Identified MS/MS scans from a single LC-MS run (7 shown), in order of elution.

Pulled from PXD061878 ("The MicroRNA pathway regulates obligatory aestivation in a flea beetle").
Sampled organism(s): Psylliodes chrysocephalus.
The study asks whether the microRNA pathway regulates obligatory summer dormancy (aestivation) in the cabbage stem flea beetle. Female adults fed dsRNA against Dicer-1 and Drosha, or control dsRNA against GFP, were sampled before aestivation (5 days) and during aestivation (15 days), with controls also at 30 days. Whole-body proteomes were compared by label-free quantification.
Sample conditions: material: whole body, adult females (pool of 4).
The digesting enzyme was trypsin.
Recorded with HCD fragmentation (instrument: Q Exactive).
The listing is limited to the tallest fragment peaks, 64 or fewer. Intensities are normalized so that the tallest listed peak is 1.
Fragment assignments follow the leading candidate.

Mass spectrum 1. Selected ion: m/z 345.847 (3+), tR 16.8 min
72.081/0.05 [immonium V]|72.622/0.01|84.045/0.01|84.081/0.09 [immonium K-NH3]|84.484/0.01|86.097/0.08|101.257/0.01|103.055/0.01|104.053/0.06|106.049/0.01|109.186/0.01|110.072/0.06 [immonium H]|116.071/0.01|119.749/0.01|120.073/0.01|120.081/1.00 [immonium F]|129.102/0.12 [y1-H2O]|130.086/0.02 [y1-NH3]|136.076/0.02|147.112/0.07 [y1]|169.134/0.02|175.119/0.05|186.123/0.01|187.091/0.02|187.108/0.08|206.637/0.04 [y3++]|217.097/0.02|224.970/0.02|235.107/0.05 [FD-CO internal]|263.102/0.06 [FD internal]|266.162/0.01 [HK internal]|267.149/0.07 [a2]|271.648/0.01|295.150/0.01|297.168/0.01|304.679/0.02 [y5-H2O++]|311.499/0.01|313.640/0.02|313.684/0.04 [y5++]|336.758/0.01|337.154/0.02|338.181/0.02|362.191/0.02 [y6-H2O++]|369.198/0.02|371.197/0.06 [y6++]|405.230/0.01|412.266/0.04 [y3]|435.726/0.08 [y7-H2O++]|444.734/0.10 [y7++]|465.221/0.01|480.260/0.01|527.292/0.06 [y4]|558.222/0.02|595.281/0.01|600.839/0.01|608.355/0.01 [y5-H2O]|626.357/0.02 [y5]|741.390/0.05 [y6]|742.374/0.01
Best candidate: FFDVDHKK
Assignment confidence: almost certain
Not ruled out: none found

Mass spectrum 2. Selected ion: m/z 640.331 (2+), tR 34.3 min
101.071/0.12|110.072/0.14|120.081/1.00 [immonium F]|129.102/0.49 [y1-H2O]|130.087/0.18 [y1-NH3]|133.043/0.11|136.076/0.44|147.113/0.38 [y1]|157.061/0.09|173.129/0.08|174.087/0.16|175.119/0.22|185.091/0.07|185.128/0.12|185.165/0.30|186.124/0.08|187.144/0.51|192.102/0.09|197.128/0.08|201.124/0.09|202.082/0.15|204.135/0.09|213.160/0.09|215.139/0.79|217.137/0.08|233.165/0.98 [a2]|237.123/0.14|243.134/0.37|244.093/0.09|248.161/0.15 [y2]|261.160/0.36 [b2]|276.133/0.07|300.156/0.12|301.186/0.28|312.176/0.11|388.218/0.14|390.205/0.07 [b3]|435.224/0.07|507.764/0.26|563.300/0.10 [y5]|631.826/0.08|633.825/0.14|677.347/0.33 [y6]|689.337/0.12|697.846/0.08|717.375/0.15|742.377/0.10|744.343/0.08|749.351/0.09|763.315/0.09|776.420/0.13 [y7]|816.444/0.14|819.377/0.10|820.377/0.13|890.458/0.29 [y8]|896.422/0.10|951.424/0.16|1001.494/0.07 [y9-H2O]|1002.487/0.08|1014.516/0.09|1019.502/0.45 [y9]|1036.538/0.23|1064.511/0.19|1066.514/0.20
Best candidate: FLENVNSDITK
Assignment confidence: almost certain
Not ruled out: none found

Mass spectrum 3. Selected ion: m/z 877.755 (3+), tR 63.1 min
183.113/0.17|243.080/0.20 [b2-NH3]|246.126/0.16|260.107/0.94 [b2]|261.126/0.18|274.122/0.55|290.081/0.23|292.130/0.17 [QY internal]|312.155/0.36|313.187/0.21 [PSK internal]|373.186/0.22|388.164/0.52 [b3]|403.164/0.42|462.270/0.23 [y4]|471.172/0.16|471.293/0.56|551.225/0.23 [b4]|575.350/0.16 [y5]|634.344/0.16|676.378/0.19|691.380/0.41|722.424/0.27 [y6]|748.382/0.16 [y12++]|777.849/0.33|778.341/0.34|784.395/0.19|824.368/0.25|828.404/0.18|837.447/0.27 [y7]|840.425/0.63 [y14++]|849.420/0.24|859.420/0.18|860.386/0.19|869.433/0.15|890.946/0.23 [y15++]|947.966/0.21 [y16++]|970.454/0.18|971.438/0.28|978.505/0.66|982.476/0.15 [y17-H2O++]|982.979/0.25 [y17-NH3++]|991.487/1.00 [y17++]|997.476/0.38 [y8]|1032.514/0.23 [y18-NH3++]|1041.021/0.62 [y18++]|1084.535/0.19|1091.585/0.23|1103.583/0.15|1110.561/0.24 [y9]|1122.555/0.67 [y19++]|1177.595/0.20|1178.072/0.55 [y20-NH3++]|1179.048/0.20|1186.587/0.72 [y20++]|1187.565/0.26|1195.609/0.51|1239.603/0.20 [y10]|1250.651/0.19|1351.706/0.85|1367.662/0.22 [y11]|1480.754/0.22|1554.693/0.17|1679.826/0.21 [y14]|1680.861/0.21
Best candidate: MQQYVSNTPSKQELC[+57.0215]DFLSSLR
Assignment confidence: almost certain
Not ruled out: none found
Looks chimeric with: IC[+57.0215]EPYITWGYPNLK, 2+, precursor 877.44. Ions: b2 274.122, b3 403.164, y4 471.293, y6 691.380, y8 978.505, y9 1091.585, y11 1351.706, y12 1480.754

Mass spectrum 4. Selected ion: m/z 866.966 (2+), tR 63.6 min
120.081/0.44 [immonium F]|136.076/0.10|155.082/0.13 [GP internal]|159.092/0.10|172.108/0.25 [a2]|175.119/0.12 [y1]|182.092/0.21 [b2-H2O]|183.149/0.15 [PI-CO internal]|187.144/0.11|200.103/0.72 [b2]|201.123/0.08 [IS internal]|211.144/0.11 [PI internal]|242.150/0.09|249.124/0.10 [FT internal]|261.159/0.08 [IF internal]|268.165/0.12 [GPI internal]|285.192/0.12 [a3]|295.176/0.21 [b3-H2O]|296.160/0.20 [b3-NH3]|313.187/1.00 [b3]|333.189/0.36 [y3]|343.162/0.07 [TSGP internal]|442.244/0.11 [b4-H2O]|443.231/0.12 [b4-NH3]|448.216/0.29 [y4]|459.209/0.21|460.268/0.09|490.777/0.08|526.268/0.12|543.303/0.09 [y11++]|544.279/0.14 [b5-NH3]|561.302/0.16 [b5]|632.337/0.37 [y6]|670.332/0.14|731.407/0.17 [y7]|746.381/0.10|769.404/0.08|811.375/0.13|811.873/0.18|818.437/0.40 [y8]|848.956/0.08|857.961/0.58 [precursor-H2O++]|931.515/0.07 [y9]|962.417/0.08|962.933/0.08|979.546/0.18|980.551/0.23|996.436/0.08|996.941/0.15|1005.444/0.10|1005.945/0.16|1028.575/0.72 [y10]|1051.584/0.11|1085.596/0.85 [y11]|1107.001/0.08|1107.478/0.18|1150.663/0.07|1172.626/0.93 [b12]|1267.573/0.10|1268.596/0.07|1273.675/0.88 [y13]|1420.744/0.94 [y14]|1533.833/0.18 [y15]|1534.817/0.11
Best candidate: QAIFTSGPISVAIDASR
Assignment confidence: almost certain
Not ruled out: none found

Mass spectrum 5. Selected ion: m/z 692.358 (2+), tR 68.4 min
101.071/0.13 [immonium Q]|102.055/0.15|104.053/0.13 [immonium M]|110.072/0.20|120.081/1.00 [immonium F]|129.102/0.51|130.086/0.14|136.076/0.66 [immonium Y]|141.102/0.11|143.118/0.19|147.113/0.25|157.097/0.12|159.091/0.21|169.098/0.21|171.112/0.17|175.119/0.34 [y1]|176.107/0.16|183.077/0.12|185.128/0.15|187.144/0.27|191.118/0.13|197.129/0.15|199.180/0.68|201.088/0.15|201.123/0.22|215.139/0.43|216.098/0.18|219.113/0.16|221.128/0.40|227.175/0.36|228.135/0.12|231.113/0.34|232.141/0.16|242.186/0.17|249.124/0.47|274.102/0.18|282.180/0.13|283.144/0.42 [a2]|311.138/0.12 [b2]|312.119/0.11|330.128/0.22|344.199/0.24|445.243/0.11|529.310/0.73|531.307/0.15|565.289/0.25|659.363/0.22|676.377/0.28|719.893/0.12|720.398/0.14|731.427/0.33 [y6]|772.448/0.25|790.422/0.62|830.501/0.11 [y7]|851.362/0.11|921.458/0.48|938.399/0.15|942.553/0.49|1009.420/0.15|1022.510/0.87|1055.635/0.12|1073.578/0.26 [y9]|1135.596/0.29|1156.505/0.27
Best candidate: FYDQVMQAILR
Assignment confidence: highly likely
Not ruled out: none found

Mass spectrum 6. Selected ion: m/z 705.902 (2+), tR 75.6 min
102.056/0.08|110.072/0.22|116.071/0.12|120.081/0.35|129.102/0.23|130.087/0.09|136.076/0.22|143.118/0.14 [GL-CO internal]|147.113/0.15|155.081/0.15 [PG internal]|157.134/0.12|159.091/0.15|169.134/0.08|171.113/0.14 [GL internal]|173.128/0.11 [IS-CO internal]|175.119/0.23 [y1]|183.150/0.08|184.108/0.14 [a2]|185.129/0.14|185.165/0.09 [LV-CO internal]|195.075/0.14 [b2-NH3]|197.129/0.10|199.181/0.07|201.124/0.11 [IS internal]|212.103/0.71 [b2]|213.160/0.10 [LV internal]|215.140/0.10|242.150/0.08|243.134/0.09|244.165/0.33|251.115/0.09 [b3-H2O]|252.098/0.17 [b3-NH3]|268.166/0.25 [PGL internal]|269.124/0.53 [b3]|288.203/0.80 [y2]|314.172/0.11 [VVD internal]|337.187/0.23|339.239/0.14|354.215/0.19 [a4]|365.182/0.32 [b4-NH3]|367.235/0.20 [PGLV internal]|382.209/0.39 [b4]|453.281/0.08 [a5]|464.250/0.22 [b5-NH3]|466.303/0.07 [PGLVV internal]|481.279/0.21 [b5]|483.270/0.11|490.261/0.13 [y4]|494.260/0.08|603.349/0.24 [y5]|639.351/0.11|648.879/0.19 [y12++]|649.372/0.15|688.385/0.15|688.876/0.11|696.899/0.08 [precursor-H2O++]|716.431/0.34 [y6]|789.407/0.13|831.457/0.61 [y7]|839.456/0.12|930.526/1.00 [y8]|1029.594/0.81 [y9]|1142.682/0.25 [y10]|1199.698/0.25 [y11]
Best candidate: NPGLVVDIISDLR
Assignment confidence: almost certain
Not ruled out: none found

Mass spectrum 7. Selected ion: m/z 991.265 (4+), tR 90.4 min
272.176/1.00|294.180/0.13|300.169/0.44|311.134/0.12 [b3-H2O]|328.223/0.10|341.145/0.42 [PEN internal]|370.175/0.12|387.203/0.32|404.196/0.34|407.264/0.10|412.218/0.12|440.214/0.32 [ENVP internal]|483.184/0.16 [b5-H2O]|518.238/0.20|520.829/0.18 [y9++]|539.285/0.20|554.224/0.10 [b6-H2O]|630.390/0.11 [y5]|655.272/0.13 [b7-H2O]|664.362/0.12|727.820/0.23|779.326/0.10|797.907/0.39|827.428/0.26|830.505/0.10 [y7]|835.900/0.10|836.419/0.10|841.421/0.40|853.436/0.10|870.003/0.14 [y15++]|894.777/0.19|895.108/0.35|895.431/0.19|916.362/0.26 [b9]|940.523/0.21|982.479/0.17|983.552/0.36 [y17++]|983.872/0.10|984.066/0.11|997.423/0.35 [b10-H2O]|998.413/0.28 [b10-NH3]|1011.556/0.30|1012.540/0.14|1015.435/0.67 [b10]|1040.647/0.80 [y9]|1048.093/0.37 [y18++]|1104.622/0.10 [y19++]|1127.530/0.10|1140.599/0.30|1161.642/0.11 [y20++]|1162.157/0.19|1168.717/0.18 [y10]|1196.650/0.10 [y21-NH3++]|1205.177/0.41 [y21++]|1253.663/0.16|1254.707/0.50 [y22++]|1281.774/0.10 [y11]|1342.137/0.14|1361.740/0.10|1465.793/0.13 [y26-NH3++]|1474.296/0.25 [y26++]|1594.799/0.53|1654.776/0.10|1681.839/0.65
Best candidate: EAQGDATENVPENVVSNIENLTQDLLQPLTVNQIKK
Assignment confidence: highly likely
Not ruled out: none found